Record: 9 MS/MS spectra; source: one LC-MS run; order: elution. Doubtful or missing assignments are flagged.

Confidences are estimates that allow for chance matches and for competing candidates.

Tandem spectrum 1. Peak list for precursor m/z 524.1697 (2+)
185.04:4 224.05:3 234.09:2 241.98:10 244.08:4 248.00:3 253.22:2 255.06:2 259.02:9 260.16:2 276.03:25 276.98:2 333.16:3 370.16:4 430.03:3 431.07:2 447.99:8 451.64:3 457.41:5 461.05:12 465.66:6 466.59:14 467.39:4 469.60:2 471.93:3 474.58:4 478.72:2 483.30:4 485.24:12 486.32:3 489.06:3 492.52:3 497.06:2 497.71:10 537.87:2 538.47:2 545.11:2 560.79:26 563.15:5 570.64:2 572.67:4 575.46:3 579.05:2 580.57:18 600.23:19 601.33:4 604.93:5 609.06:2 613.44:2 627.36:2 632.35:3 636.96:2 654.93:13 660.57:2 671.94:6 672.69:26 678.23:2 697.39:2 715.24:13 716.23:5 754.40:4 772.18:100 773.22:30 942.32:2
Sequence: unknown

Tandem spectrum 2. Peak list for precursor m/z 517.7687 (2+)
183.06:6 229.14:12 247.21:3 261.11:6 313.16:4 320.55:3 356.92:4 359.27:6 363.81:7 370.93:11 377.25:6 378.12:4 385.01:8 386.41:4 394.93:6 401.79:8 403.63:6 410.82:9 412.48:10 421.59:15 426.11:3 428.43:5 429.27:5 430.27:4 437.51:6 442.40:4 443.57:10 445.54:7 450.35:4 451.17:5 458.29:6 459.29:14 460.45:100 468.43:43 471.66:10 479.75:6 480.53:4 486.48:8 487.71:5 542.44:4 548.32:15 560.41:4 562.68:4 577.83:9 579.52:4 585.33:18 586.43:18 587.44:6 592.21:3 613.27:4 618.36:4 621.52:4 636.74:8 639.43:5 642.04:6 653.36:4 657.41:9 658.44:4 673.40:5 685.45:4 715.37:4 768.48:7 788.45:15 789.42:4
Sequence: DSRVKAMEV 98%
Modifications: none
Calculated monoisotopic mass: 1033.5226 Da
Mass error: +0.2 ppm
Matched intensity: 35%
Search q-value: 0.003
Interpreted peaks: 229.14 = y2-H2O, 247.21 = y2, 359.27 = b3, 458.29 = b4, 459.29 = b8++, 460.45 = y8++, 586.43 = b5, 587.44 = b5 isotope, 639.43 = b6-H2O, 657.41 = b6, 788.45 = b7, 789.42 = b7 isotope

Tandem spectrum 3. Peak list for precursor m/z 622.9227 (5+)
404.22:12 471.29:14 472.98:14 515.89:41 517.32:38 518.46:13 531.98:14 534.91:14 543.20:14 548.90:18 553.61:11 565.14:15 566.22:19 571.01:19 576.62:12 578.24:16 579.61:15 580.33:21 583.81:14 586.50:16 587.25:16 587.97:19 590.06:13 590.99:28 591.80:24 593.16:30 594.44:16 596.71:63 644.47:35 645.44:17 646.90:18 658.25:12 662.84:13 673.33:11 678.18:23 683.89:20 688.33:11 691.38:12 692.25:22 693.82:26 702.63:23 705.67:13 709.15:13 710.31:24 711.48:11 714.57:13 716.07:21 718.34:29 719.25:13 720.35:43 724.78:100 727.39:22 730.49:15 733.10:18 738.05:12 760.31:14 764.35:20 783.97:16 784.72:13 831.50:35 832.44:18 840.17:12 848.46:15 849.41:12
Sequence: DTSFKKLNESHQELENNHQTITKQLK 98%
Modifications: none
Calculated monoisotopic mass: 3109.5792 Da
Mass error: -0.7 ppm
Matched intensity: 18%
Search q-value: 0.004
Interpreted peaks: 515.89 = b13+++, 596.71 = b15+++, 644.47 = b11++, 730.49 = y6, 783.97 = y13++, 831.50 = y7, 832.44 = y7 isotope, 848.46 = y14++

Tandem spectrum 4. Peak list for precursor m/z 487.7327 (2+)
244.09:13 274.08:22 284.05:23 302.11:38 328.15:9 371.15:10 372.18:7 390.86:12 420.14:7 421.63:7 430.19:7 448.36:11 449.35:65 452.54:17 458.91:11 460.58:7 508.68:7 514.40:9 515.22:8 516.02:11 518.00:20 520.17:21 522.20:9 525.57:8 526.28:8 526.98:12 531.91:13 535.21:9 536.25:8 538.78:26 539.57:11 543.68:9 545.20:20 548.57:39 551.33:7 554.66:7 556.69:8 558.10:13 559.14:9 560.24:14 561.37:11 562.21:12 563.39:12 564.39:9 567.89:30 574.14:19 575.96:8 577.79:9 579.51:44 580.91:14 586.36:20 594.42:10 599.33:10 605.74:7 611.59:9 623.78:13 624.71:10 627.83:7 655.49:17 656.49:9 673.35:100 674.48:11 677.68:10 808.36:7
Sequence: DWSVDQPK 95%
Modifications: none
Calculated monoisotopic mass: 973.4505 Da
Mass error: +0.3 ppm
Matched intensity: 25%
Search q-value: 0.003
Interpreted peaks: 244.09 = y2, 274.08 = a2, 284.05 = b2-H2O, 302.11 = b2, 371.15 = b3-H2O, 430.19 = y7++, 586.36 = y5, 673.35 = y6, 674.48 = y6 isotope

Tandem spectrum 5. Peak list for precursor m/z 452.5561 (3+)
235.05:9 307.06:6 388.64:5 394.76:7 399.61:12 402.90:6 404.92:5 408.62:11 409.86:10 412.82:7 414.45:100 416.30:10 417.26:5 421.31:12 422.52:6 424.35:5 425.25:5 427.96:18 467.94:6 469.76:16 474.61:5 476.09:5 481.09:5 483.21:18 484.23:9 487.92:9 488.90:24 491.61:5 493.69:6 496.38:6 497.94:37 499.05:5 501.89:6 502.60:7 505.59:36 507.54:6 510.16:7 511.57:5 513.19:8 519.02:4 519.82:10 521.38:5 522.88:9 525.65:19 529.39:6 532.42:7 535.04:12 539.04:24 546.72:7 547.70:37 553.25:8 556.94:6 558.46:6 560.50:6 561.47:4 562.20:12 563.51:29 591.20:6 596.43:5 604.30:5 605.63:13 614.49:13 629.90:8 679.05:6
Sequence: DFKFVKFHC[+57.0215]Q 65%
Interpreted peaks: 307.06 = y2, 414.45 = y9+++, 483.21 = y7++, 525.65 = b8++, 547.70 = y8++, 591.20 = y4, 605.63 = b9++

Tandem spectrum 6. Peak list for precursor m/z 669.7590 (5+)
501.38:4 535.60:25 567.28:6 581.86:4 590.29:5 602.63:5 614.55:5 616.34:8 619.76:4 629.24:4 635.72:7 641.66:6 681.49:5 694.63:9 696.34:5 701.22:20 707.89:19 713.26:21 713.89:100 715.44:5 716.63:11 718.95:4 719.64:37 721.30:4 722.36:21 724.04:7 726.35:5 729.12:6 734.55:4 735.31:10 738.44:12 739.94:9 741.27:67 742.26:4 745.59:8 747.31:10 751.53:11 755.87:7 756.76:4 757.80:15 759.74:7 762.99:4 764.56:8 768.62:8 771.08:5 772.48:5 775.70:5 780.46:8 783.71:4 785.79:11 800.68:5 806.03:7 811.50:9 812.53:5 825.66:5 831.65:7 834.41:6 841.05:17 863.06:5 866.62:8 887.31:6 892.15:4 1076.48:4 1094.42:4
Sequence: unidentified

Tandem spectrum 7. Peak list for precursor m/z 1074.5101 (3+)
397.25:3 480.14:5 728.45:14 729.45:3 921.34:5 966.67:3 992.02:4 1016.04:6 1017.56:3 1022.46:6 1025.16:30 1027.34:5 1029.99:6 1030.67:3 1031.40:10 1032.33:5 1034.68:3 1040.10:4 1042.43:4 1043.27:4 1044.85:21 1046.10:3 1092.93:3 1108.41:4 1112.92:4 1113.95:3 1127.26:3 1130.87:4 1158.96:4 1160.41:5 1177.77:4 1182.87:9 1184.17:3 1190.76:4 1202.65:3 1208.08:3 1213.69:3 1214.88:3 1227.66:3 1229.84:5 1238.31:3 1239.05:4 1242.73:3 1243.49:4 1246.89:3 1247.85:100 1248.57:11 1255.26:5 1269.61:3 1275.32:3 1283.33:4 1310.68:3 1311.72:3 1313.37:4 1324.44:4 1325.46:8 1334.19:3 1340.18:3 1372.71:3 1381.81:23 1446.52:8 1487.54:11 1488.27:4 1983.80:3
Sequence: DPVISPYYDTEEWNLEQREEPGIETVL 55%
Interpreted peaks: 397.25 = a4, 728.45 = y7, 729.45 = y7 isotope, 1031.40 = b17-H2O++, 1182.87 = b19++, 1247.85 = b20++, 1487.54 = b25-H2O++ or b25-NH3++

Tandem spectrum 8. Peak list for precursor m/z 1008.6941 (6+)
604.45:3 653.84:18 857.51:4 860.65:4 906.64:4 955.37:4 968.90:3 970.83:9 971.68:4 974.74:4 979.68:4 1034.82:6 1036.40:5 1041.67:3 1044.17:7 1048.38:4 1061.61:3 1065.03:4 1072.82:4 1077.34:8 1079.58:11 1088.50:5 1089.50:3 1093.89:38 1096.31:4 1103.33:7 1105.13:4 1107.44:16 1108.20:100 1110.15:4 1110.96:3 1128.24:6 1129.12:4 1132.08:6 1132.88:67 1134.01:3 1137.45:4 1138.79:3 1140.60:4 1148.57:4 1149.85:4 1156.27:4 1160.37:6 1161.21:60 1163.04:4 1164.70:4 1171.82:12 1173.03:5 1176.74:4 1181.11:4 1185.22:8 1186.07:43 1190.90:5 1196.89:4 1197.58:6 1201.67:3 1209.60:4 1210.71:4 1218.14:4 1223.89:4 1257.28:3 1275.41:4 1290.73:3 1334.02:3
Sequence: unknown

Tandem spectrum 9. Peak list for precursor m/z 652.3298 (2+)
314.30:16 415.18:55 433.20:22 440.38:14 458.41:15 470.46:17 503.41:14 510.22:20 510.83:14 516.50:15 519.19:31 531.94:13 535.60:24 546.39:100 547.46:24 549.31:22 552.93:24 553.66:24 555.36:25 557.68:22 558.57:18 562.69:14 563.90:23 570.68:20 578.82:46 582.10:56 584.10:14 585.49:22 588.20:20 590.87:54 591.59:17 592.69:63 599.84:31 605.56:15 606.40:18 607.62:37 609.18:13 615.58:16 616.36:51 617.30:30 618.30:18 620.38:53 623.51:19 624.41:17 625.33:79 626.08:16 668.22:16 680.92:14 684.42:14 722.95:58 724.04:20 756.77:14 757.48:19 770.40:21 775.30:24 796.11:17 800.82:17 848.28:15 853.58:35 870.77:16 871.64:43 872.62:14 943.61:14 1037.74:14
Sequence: not identified

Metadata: This sample is of Schizosaccharomyces pombe OY26 origin. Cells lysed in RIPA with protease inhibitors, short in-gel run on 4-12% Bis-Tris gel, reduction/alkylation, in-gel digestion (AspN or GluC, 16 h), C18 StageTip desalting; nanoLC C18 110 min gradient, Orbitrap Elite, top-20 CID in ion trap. Recorded for this sample: strain: oy26; material: whole cell lysate; extract: in-gel digest with AspN. Proteins were subjected to digestion with Asp-N. Spectra from LTQ Orbitrap Elite, fragmentation method CID. Expect fragment mass errors of up to 0.5 m/z.